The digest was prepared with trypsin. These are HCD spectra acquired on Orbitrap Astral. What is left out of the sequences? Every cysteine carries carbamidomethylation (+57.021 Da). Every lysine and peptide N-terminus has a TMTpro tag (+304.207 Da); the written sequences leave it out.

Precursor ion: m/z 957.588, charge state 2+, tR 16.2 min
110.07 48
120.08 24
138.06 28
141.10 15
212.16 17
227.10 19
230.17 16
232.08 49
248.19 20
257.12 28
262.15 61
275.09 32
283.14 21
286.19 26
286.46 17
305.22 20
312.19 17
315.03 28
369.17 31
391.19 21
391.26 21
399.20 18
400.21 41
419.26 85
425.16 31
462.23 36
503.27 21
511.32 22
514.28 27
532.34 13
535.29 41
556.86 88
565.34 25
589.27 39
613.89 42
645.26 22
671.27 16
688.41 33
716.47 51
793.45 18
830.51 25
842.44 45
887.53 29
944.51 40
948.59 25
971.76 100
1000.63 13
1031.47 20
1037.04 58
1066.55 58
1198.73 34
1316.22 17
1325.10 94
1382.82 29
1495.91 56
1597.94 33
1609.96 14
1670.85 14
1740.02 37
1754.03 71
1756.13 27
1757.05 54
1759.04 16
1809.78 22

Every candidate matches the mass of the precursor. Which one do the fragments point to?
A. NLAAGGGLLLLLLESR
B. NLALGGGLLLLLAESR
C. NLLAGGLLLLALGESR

B; NLALGGGLLLLLAESR. The b and y ion matches total 6 for A, 13 for B and 9 for C.

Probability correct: 0.99
Peak labels:
y2	262.15
y3	391.19
y4	462.23
y6	688.41
y12	1198.73
y14	1382.82
y15	1495.91
b1	419.26
b2	532.34
b4	716.47
b6	830.51
b7	887.53
b8	1000.63
a1	391.26
prec-H2O^2	948.59